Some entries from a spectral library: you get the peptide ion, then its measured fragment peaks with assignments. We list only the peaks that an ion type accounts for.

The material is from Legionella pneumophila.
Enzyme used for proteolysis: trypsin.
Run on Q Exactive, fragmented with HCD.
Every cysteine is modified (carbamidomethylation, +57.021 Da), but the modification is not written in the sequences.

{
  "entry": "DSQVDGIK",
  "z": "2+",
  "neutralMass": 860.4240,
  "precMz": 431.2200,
  "peakList": [[101.071, 45, "imm Q"], [129.102, 24, "y1-H2O+"], [130.086, 24, "y1-NH3+"], [147.113, 60, "y1+"], [175.071, 86, "a2+"], [185.056, 20, "b2-H2O+"], [198.088, 4, "internal-SQ-H2O"], [203.066, 32, "b2+"], [216.098, 13, "internal-SQ"], [260.197, 9, "y2+"], [272.124, 11, "internal-VDG"], [313.114, 21, "b3-H2O+"], [317.218, 59, "y3+"], [321.184, 11, "y6-H2O++"], [331.125, 5, "b3+"], [365.192, 6, "y7-NH3++"], [385.208, 4, "internal-VDGI"], [400.183, 4, "internal-QVDG"], [414.235, 5, "y4-H2O+"], [513.303, 6, "y5-H2O+"], [531.314, 100, "y5+"], [641.362, 12, "y6-H2O+"], [642.345, 51, "y6-NH3+"], [659.373, 37, "y6+"], [728.395, 3, "y7-H2O+"], [746.405, 5, "y7+"]]
}
Reliability: 0.99

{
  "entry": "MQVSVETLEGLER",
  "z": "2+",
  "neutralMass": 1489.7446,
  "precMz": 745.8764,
  "peakList": [[104.053, 40, "imm M"], [159.113, 5, "internal-VS-CO"], [175.119, 14, "y1+"], [187.108, 7, "internal-VS"], [187.144, 5, "internal-TL-CO"], [200.139, 2, "internal-QV-CO"], [215.139, 8, "internal-TL"], [228.134, 6, "internal-QV"], [243.080, 14, "b2-NH3+"], [260.106, 100, "b2+"], [297.156, 11, "internal-QVS-H2O"], [304.161, 2, "y2+"], [315.166, 10, "internal-QVS"], [359.174, 17, "b3+"], [428.196, 9, "b4-H2O+"], [446.207, 3, "b4+"], [474.267, 14, "y4+"], [527.262, 9, "b5-H2O+"], [603.311, 8, "y5+"], [716.393, 6, "y6+"], [817.442, 20, "y7+"], [946.485, 36, "y8+"], [1045.553, 14, "y9+"], [1114.578, 3, "y10-H2O+"], [1132.585, 53, "y10+"], [1231.653, 49, "y11+"]]
}
Reliability: 0.90

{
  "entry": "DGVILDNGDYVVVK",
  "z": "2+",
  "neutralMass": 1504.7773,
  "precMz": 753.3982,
  "peakList": [[129.102, 6, "y1-H2O+"], [130.086, 4, "y1-NH3+"], [136.076, 2, "imm Y"], [147.113, 11, "y1+"], [173.056, 9, "b2+"], [185.165, 3, "internal-VI-CO"], [199.181, 13, "internal-IL-CO"], [213.160, 2, "internal-VI"], [227.175, 7, "internal-IL"], [229.118, 2, "internal-LD"], [229.155, 6, "y2-NH3+"], [244.129, 25, "a3+"], [246.181, 10, "y2+"], [270.181, 2, "internal-GVI"], [272.124, 100, "b3+"], [287.099, 2, "internal-DNG"], [342.202, 3, "internal-ILD"], [345.250, 15, "y3+"], [357.213, 6, "a4+"], [367.197, 2, "b4-H2O+"], [385.208, 23, "b4+"], [435.187, 2, "internal-GDYV"], [444.319, 7, "y4+"], [450.162, 2, "internal-NGDY"], [470.297, 3, "a5+"], [498.292, 3, "b5+"], [607.382, 9, "y5+"], [722.410, 2, "y6+"], [779.430, 8, "y7+"], [893.473, 16, "y8+"], [991.472, 3, "y9-NH3+"], [1008.500, 40, "y9+"], [1104.563, 2, "y10-NH3+"], [1121.585, 41, "y10+"], [1234.669, 12, "y11+"]]
}
Reliability: 0.99

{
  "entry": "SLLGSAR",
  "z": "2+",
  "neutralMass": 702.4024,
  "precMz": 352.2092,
  "peakList": [[112.087, 1, "imm R-NH3"], [127.050, 2, "internal-GS-H2O"], [143.118, 3, "internal-LG-CO"], [145.061, 1, "internal-GS"], [158.093, 2, "y1-NH3+"], [171.113, 2, "internal-LG"], [173.129, 100, "a2+"], [175.119, 11, "y1+"], [183.113, 2, "b2-H2O+"], [201.124, 27, "b2+"], [229.130, 2, "y2-NH3+"], [246.156, 2, "y2+"], [258.145, 1, "internal-LGS"], [316.162, 1, "y3-NH3+"], [333.188, 4, "y3+"], [372.199, 2, "y4-H2O+"], [373.183, 3, "y4-NH3+"], [390.210, 51, "y4+"], [485.284, 1, "y5-H2O+"], [486.268, 3, "y5-NH3+"], [503.294, 85, "y5+"]]
}
Reliability: 0.99

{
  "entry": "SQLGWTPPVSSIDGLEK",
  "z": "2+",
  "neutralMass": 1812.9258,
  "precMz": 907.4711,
  "peakList": [[101.071, 6, "imm Q"], [129.102, 7, "y1-H2O+"], [147.113, 5, "y1+"], [159.092, 15, "imm W"], [201.123, 5, "internal-SI"], [216.098, 53, "b2+"], [242.150, 4, "internal-QL"], [244.108, 5, "internal-GW"], [311.171, 4, "b3-H2O+"], [329.182, 14, "b3+"], [357.192, 6, "internal-LGW"], [368.193, 7, "b4-H2O+"], [369.177, 5, "b4-NH3+"], [386.203, 10, "b4+"], [446.261, 9, "y4+"], [458.240, 5, "internal-LGWT"], [544.290, 9, "a5+"], [561.288, 5, "y5+"], [571.309, 12, "y11++"], [572.284, 8, "b5+"], [655.321, 7, "b6-H2O+"], [673.332, 12, "b6+"], [761.405, 5, "y7+"], [848.437, 9, "y8+"], [1044.558, 14, "y10+"], [1123.600, 6, "y11-H2O+"], [1141.611, 100, "y11+"], [1242.658, 30, "y12+"], [1485.758, 7, "y14+"]]
}
Reliability: 0.99

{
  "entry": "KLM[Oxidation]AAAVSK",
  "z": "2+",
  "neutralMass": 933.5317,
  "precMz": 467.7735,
  "peakList": [[101.108, 6, "a1+"], [129.102, 100, "y1-H2O+"], [130.086, 21, "y1-NH3+"], [143.082, 2, "internal-AA"], [147.113, 30, "y1+"], [216.134, 19, "y2-H2O+"], [224.176, 4, "b2-H2O+"], [225.160, 3, "b2-NH3+"], [234.145, 44, "y2+"], [242.186, 5, "b2+"], [333.214, 5, "y3+"], [361.154, 9, "internal-M[Oxidation]AAA"], [389.222, 4, "b3+"], [404.250, 5, "y4+"], [435.774, 14, "prec-CH4SO++"], [458.767, 4, "prec-H2O++"], [459.258, 7, "prec-NH3++"], [475.288, 4, "y5+"], [531.296, 4, "b5+"], [538.335, 4, "b6-CH4SO+"], [546.325, 11, "y6+"], [585.306, 4, "b6-NH3+"], [602.334, 19, "b6+"], [629.363, 20, "y7-CH4SO+"], [637.403, 8, "b7-CH4SO+"], [673.407, 5, "a7+"], [693.361, 22, "y7+"], [701.402, 15, "b7+"], [724.436, 4, "b8-CH4SO+"], [742.447, 16, "y8-CH4SO+"], [788.434, 5, "b8+"], [806.444, 18, "y8+"]]
}
Reliability: 0.99